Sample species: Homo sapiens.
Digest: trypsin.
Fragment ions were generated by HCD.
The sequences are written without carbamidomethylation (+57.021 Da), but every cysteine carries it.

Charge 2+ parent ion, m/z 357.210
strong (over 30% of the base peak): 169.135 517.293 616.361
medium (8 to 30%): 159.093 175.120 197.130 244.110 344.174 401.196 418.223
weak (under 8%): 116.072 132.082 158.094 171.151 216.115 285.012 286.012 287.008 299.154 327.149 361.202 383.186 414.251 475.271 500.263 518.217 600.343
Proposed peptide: PVVGWR - 99%
Modifications: none | Molecular formula: C34H52N10O7 | Monoisotopic mass: 712.4020 Da | Explained intensity: 93% | Protein: Dehydrogenase/reductase SDR family member 13 (DHRS13, Q6UX07) | Location: 186-191
Assigned peaks: y1-NH3 (158.09), imm W (159.09), a2 (169.14), y1 (175.12), b2 (197.13), GW-CO internal (216.12), GW internal (244.11), y2-NH3 (344.17), y2 (361.20), y3-NH3 (401.20), y3 (418.22), y4-NH3 (500.26), y4 (517.29), y5 (616.36)